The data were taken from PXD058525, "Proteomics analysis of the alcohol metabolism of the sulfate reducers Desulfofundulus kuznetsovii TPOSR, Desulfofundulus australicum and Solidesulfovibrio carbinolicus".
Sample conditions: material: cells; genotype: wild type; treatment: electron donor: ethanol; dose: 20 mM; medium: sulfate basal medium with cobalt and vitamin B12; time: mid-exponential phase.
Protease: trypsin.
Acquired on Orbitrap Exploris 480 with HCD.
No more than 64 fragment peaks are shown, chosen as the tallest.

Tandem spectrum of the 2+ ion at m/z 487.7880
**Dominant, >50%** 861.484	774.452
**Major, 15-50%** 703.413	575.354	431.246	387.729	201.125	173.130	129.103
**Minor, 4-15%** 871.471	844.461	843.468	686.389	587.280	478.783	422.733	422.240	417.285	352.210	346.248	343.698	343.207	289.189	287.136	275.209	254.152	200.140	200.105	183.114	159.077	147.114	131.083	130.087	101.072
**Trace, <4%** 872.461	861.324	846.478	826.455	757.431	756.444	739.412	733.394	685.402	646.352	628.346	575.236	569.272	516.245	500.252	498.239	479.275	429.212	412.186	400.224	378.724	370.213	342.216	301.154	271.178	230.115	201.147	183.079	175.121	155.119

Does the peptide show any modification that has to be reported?
No, none.

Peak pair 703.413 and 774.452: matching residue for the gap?
The separation is 71.039, consistent with alanine (A) at residue mass 71.037.

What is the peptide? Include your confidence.
ISAQSAAAKK (secure)

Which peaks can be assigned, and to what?
y9 (861.484); y8 (774.452); y6 (575.354); y9++ (431.246); b2 (201.125); a2 (173.130); y7 (703.413); y8++ (387.729); y1-H2O (129.103); b3-H2O (254.152); b2-H2O (183.114); y7-NH3 (686.389); y1 (147.114); y2 (275.209); y4 (417.285); y9-NH3 (844.461); y3 (346.248); int. SA (159.077); int. SAQ (287.136); y7-NH3++ (343.698); y7++ (352.210); int. AQ (200.105); precursor-H2O++ (478.783); int. AK (200.140); y9-H2O (843.468); y7-H2O++ (343.207); Q immonium (101.072); y9-H2O++ (422.240); int. SA-CO (131.083); y9-NH3++ (422.733); y1-NH3 (130.087); int. SAAA (301.154); precursor-NH3++ (479.275); y7-H2O (685.402); y8-H2O++ (378.724); y8-H2O (756.444); y8-NH3 (757.431); b4 (400.224); int. AAK (271.178); int. AAAK (342.216); int. SAA (230.115)

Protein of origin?
ATP synthase subunit b (atpF, A0A4P6HQP9, Solidesulfovibrio carbinolicus), residues 110 to 119.

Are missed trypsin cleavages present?
missed=1; after K9.